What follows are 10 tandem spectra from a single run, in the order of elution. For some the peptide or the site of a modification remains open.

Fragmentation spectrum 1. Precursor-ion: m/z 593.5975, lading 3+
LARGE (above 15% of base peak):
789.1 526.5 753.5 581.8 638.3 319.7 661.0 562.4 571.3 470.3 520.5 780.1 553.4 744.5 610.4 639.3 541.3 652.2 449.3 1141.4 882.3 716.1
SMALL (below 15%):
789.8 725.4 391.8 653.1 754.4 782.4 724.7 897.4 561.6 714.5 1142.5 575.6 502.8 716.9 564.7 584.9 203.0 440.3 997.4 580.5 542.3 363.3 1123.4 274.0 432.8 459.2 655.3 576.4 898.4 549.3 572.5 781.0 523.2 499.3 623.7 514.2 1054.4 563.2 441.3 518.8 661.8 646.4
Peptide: SDAGQTGHGAN(deam)GSPAGTHR
Reliability: 99%
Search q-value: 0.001 | Source protein: ATP-dependent zinc metalloprotease FtsH (ftsH, P9WQN3) | Protein positions: 667-685
Explained peaks: b(2) (203.0), b(3) (274.0), y(6)++ (319.7), y(7)++ (363.3), y(8)++ (391.8), b(10)-H2O++ (432.8), y(9)-H2O++ (440.3), y(9)++ (449.3), b(5) (459.2), y(4) (470.3), b(11)++ (499.3), y(16)+++ (502.8), b(12)-H2O++ (518.8), y(17)+++ (526.5), y(5) (541.3), b(13)-H2O++ (562.4), y(18)+++ (564.7), b(13)++ (571.3), y(12)++ (581.8), y(13)++ (610.4), y(6) (638.3), y(6) M+1 (639.3), b(15)-H2O++ (646.4), b(15)++ (655.3), y(14)++ (661.0), y(7) (725.4), y(16)-H2O++ (744.5), y(16)++ (753.5), y(17)-H2O++ (780.1), y(8) (782.4), y(17)++ (789.1), b(10) (882.3), y(9) (897.4), y(9) M+1 (898.4), b(11) (997.4), b(12) (1054.4), b(13)-H2O (1123.4), b(13) (1141.4), b(13) M+1 (1142.5)

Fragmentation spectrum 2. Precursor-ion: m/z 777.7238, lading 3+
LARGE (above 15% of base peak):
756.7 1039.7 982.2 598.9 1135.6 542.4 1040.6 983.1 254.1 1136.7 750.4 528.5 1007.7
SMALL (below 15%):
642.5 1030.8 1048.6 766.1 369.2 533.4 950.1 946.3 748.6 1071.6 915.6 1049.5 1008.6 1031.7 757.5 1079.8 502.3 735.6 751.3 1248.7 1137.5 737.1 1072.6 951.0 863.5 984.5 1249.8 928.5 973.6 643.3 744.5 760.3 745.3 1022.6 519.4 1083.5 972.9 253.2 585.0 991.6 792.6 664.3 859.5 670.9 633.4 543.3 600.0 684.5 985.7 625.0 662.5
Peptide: RPN(deam)GQAFSSHLSGQDM(ox)VTLLR
Reliability: 95%
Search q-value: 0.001 | Source protein: Encapsulin nanocompartment protein Rv1762c (Rv1762c, O06797) | Protein positions: 132-152
Explained peaks: b(2) (254.1), b(3) (369.2), y(4) (502.3), b(10)-H2O++ (533.4), b(10)++ (542.4), b(11)++ (598.9), y(11)++ (625.0), b(12)++ (642.5), b(13)++ (670.9), y(13)++ (737.1), y(6) (748.6), b(15)++ (792.6), b(8) (859.5), y(7) (863.5), b(17)++ (915.6), b(9)-H2O (928.5), b(9) (946.3), y(18)++ (982.2), y(8) (991.6), b(19)++ (1022.6), y(19)++ (1039.7), y(9) (1048.6), y(9) M+1 (1049.5), b(10) (1083.5), y(10) (1135.6), y(10) M+1 (1136.7), y(11) (1248.7), y(11) M+1 (1249.8)

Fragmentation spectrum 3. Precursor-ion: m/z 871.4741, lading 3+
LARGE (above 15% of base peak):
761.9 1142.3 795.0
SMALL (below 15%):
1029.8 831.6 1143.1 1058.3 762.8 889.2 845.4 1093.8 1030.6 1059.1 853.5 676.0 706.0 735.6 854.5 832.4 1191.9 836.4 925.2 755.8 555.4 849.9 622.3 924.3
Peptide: TEVPAGPLADPVN(deam)GQPRPAALTAALGK
Reliability: 75%
Lower-ranked matches: anything else (confidence 25%)
Explained peaks: y(24)+++ (761.9), y(25)+++ (795.0), y(17)++ (831.6), y(18)++ (889.2), y(21)++ (1029.8), y(22)++ (1058.3), y(23)++ (1093.8), y(24)++ (1142.3)

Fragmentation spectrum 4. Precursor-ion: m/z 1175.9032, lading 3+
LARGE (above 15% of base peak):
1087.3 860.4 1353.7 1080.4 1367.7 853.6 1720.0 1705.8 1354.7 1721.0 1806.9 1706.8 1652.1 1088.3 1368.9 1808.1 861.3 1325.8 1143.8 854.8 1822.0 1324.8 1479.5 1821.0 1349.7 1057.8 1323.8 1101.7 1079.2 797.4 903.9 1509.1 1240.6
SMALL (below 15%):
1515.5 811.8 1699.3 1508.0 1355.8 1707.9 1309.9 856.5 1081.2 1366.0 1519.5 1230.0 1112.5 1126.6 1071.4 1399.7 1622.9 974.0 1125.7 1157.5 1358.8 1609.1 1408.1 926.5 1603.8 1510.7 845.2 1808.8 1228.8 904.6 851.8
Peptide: SHC(cam)IAEVEKDAIPENLPPLTADFAEDKDVC(pam)K
Reliability: 35%
Lower-ranked matches: anything else (confidence 65%)
Explained peaks: b(7) (797.4), y(15)++ (860.4), b(16)++ (903.9), b(8) (926.5), y(17)++ (974.0), b(19)++ (1057.8), y(19)++ (1087.3), y(9) (1125.7), y(20)++ or b(21)++ (1143.8), y(10) or b(11) (1240.6), b(12) (1353.7), b(12) M+1 (1354.7), y(26)++ (1479.5), y(14) (1622.9), y(30)++ or y(15) (1720.0), b(16) (1806.9), b(16) M+1 (1808.1)

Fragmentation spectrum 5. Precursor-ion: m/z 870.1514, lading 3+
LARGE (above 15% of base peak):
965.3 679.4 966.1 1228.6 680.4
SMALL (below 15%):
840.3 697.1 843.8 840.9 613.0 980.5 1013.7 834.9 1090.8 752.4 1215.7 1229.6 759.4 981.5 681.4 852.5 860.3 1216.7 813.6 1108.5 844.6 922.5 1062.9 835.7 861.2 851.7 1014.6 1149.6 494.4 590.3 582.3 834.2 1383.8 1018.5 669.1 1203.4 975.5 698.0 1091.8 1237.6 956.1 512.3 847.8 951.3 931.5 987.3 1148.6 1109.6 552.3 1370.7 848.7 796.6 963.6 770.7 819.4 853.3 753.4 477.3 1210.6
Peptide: KLSGGQVVEAVRPAPPVGWPPGPQLA as its M+1 isotope
Reliability: 85%
Lower-ranked matches: anything else (confidence 15%)
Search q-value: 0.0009 | Source protein: Uncharacterized protein Rv2560 (Rv2560, P9WLA1) | Protein positions: 300-325
Explained peaks: y(6) (582.3), b(12)++ (613.0), y(7) (679.4), y(7) M+1 (680.4), b(14)++ (697.1), b(8)-NH3 (752.4), b(8)-NH3 M+1 (753.4), b(25)+++ (840.3), b(17)++ (843.8), y(9) (922.5), b(19)++ (965.3), b(20)++ (1013.7), b(22)++ (1090.8), y(12) (1215.7), y(12) M+1 (1216.7)

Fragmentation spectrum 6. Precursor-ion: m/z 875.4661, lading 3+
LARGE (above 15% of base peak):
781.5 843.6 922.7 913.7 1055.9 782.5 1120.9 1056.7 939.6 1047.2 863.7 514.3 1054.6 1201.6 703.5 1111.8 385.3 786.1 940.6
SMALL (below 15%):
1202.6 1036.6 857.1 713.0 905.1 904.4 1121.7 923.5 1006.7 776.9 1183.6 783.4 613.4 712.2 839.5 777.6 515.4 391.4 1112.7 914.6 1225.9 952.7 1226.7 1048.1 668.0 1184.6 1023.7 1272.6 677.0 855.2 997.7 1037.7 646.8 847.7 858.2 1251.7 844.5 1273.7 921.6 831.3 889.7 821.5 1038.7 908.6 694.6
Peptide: IFVHSGPTIADLTAFN(deam)GTPAVEPIR
Reliability: 98%
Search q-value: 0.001
Explained peaks: y(3) (385.3), y(7)++ (391.4), y(4) (514.3), y(4) M+1 (515.4), y(5) (613.4), b(13)-H2O++ (668.0), b(13)++ (677.0), b(14)-H2O++ (703.5), b(15)-H2O++ (776.9), y(7) (781.5), y(7) M+1 (782.5), b(15)++ (786.1), b(8)-H2O (821.5), b(8) (839.5), b(16)++ (843.6), b(18)-H2O++ (913.7), y(9)-H2O (921.6), b(18)++ (922.7), y(9) (939.6), y(9) M+1 (940.6), b(9) (952.7), b(20)-H2O++ (997.7), b(20)++ (1006.7), b(10) (1023.7), y(10)-H2O (1036.6), y(10)-H2O M+1 (1037.7), b(21)-H2O++ (1047.2), y(10) (1054.6), b(21)++ (1055.9), b(22)-H2O++ (1111.8), b(22)++ (1120.9), y(11)-H2O (1183.6), y(11) (1201.6), y(11) M+1 (1202.6), b(12) (1251.7), y(12) (1272.6), y(12) M+1 (1273.7)

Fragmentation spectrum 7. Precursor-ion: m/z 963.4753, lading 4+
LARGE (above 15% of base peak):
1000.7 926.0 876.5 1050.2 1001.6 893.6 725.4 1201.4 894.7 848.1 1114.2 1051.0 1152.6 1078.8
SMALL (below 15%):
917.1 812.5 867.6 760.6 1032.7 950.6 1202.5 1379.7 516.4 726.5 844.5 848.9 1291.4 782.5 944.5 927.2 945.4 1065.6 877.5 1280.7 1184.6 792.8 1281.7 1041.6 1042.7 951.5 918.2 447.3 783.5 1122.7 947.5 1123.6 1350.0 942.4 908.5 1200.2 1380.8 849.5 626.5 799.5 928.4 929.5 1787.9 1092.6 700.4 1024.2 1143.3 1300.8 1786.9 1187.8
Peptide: GIANDPNQNGGYPEFLVNVVGAN(deam)GTVVSDGPAPLDQPR as its M+1 isotope
Reliability: 90%
Source protein: UPF0182 protein Rv3193c (Rv3193c, P9WFL3) | Protein positions: 453-490
Explained peaks: y(8)++ (447.3), y(12)++ (626.5), y(6) (725.4), y(6) M+1 (726.5), a(8) (782.5), y(16)++ (812.5), b(16)++ (844.5), y(17)++ (848.1), y(18)++ or y(8)-NH3 (876.5), y(8) (893.6), y(8) M+1 (894.7), y(19)-H2O++ (917.1), y(19)++ (926.0), y(9) (950.6), y(9) M+1 (951.5), b(19)++ (1000.7), y(21)++ (1032.7), b(20)++ (1050.2), y(10) (1065.6), b(21)++ (1078.8), b(22)++ (1114.2), y(11) (1152.6), b(12)-NH3 (1184.6), b(24)++ (1200.2), b(12) (1201.4), b(12) M+1 (1202.5), b(13)-H2O (1280.7), b(13)-H2O M+1 (1281.7), b(26)-H2O++ (1291.4), b(27)++ (1350.0), b(17) (1786.9), b(17) M+1 (1787.9)

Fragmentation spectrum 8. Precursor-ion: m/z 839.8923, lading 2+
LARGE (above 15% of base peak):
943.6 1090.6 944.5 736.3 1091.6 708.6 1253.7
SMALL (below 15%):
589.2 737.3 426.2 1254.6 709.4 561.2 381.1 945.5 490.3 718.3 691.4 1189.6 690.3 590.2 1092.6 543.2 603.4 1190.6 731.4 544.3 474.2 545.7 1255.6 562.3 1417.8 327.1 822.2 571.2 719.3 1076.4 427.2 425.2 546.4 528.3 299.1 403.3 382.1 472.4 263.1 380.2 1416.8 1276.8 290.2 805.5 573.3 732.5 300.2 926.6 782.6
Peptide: N(deam)FYYFPDQLSIDR
Reliability: 98%
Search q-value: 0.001 | Source protein: UPF0182 protein Rv3193c (Rv3193c, P9WFL3) | Protein positions: 388-400
Explained peaks: y(2) (290.2), y(3) (403.3), b(3) (426.2), b(3) M+1 (427.2), y(4) (490.3), y(9)++ (545.7), a(4) (561.2), b(4) (589.2), b(4) M+1 (590.2), y(5) (603.4), b(5)-H2O (718.3), y(6) (731.4), y(6) M+1 (732.5), b(5) (736.3), b(5) M+1 (737.3), y(8) (943.6), y(8) M+1 (944.5), y(9) (1090.6), y(9) M+1 (1091.6), b(9) (1189.6), b(9) M+1 (1190.6), y(10) (1253.7), y(10) M+1 (1254.6)

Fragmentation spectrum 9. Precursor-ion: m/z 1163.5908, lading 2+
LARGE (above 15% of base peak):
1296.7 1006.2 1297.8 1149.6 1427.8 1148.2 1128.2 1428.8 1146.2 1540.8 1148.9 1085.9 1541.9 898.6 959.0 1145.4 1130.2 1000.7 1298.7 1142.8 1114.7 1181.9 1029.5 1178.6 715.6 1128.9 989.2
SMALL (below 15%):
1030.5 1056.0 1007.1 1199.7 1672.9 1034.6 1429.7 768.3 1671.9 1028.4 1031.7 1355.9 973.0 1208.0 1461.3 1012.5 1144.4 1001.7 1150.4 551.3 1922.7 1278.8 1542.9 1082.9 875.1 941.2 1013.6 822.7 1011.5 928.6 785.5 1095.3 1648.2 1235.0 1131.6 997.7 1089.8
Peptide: TNVPELMIMPFTESLAFGATR as its M+1 isotope
Reliability: 90%
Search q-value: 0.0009 | Source protein: Putative amidase AmiB2 (amiB2, P9WQ97) | Protein positions: 123-143
Explained peaks: y(5) (551.3), b(7)-NH3 (768.3), b(7) (785.5), y(8) (822.7), b(8) (898.6), y(18)++ (1006.2), b(9)-H2O (1011.5), b(9)-NH3 (1012.5), b(9)-NH3 M+1 (1013.6), b(9) (1029.5), b(9) M+1 (1030.5), y(10)-H2O (1034.6), y(11) (1199.7), y(12)-H2O (1278.8), y(12) (1296.7), y(12) M+1 (1297.8), y(13) (1427.8), y(13) M+1 (1428.8), y(14) (1540.8), y(14) M+1 (1541.9), y(15) (1671.9), y(15) M+1 (1672.9)

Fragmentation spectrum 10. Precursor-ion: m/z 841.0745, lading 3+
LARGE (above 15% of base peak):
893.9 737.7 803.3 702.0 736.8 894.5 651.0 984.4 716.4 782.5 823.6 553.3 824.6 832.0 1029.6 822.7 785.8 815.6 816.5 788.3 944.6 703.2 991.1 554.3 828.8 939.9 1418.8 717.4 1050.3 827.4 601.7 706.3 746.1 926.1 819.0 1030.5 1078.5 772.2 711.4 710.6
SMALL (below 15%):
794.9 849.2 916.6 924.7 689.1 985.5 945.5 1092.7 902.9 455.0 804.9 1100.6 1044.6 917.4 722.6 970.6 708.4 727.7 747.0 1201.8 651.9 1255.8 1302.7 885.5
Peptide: TGVEM(ox)EALTAVTVTALTVYDMC(cam)K as its M+2 isotope
Reliability: 90%
Source protein: Cyclic pyranopterin monophosphate synthase 3 (moaC3, P9WJR5) | Protein positions: 112-134
Explained peaks: y(4) (553.3), y(11)++ (651.0), b(14)++ (710.6), y(5) (716.4), y(5) M+1 (717.4), b(15)++ (746.1), y(6) (815.6), y(16)++ (893.9), b(18)++ (902.9), y(7) (916.6), b(19)++ (984.4), y(8) (1029.6), y(8) M+1 (1030.5), y(9) (1100.6)

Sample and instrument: The sample material stems from Mycobacterium tuberculosis variant bovis BCG. The proteomes of membrane vesicles (extracellular vesicles) from Mycobacterium bovis BCG were compared between two culture conditions: static culture in Sauton's medium, used for vaccine production, and planktonic culture in Mueller-Hinton II broth. Two samples came from each condition. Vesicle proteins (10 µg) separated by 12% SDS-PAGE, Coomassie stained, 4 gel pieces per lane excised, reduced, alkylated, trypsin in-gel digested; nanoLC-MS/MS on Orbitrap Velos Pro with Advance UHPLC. Sample conditions: strain: BCG; material: membrane vesicles; extract: SDS-PAGE in-gel tryptic digest. The protease used was trypsin. Analysis was carried out on LTQ Orbitrap Velos Pro. Fragment masses are of low resolution, good to about 0.5 m/z.